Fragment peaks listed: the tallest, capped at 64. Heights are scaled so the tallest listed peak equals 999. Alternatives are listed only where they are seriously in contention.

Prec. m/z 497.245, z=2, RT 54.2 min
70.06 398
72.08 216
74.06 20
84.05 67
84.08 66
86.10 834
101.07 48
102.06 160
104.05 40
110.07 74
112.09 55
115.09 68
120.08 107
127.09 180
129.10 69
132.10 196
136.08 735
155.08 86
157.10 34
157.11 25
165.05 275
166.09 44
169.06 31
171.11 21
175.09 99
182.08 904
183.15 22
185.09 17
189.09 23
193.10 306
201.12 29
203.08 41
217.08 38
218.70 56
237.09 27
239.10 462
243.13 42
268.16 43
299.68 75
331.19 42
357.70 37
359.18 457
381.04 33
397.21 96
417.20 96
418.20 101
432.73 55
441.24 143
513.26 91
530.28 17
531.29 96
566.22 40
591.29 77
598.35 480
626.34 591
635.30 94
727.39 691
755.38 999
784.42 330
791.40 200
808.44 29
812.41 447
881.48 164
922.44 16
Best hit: AMRPGLEGY
Estimated confidence: 0.99
Molecular formula: C43H68N12O13S
Calculated mass: 992.4750 Da
Explained intensity: 73%
Cleavages seen: 7 of 8
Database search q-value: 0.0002
Taxon: Homo sapiens
Measured neutral mass: 992.475 Da
Peak assignments:
70.06 398 immonium P
72.08 216 unknown
74.06 20 unknown
84.05 67 immonium E-H2O
84.08 66 unknown
86.10 834 immonium L/I
101.07 48 unknown
102.06 160 immonium E
104.05 40 immonium M
110.07 74 unknown
112.09 55 immonium R-NH3
115.09 68 unknown
120.08 107 unknown
127.09 180 int PG-CO
129.10 69 unknown
132.10 196 unknown
136.08 735 immonium Y
155.08 86 int PG
157.10 34 unknown
157.11 25 unknown
165.05 275 unknown
166.09 44 unknown
169.06 31 unknown
171.11 21 int GL
175.09 99 a2
182.08 904 y1
183.15 22 unknown
185.09 17 unknown
189.09 23 unknown
193.10 306 unknown
201.12 29 unknown
203.08 41 b2
217.08 38 unknown
218.70 56 unknown
237.09 27 unknown
239.10 462 y2
243.13 42 int LE
268.16 43 int PGL
299.68 75 unknown
331.19 42 a3
357.70 37 unknown
359.18 457 b3
381.04 33 unknown
397.21 96 int PGLE
417.20 96 unknown
418.20 101 unknown
432.73 55 unknown
441.24 143 unknown
513.26 91 b5
530.28 17 unknown
531.29 96 unknown
566.22 40 unknown
591.29 77 unknown
598.35 480 a6
626.34 591 b6
635.30 94 y6
727.39 691 a7
755.38 999 b7
784.42 330 unknown
791.40 200 y7
808.44 29 unknown
812.41 447 b8
881.48 164 unknown
922.44 16 y8

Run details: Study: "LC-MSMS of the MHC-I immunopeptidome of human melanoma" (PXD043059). The sample comes from Homo sapiens. Protease digestion: not performed. Note that the instrument was orbitrap.